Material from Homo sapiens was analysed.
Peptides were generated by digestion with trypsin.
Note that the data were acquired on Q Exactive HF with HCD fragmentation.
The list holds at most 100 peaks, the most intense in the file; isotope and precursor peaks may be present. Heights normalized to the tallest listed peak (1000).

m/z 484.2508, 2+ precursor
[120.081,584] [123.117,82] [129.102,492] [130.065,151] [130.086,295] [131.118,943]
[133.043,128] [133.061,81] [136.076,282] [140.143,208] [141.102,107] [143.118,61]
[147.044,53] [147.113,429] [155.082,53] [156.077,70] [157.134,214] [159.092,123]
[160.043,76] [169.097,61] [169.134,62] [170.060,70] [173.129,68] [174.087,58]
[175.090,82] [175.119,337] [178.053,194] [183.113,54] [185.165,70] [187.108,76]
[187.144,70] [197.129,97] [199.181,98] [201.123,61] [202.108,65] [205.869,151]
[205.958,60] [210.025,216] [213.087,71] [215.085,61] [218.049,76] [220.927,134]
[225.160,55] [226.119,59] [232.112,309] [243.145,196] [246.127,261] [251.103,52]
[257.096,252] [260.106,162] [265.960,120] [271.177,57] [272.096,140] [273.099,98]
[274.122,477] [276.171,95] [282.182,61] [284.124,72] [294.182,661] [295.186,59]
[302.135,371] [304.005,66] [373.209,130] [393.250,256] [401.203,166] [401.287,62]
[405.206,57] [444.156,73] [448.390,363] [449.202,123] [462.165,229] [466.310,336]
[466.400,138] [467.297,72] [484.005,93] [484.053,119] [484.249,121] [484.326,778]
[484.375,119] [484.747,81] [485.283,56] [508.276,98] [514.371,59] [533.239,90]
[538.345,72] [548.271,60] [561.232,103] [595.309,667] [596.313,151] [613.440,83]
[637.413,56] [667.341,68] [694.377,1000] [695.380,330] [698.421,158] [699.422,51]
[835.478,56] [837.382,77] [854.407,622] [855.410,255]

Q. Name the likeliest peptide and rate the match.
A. LC(cam)VSDVFK, 99%

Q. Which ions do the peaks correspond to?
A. 120.081 = F immonium, 129.102 = y(1)-H2O, 130.086 = y(1)-NH3, 133.043 = C(cam) immonium, 147.113 = y(1), 246.127 = a(2), 274.122 = b(2), 276.171 = y(2)-H2O, 284.124 = int. VSD-H2O, 294.182 = y(2), 295.186 = y(2) M+1, 302.135 = int. VSD, 393.250 = y(3), 401.203 = int. VSDV, 449.202 = int. SDVF, 462.165 = int. C(cam)VSD, 484.249 = parent^2+, 484.747 = parent^2+ M+1, 508.276 = y(4), 595.309 = y(5), 596.313 = y(5) M+1, 694.377 = y(6), 695.380 = y(6) M+1, 837.382 = y(7)-NH3, 854.407 = y(7), 855.410 = y(7) M+1

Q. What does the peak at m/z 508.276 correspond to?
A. It is y(4) at m/z 508.276: the last 4 residues (DVFK), charge 1+.

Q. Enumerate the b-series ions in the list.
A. b2.

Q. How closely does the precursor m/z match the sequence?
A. The error is +2.7 ppm, given a calculated m/z of 484.2495.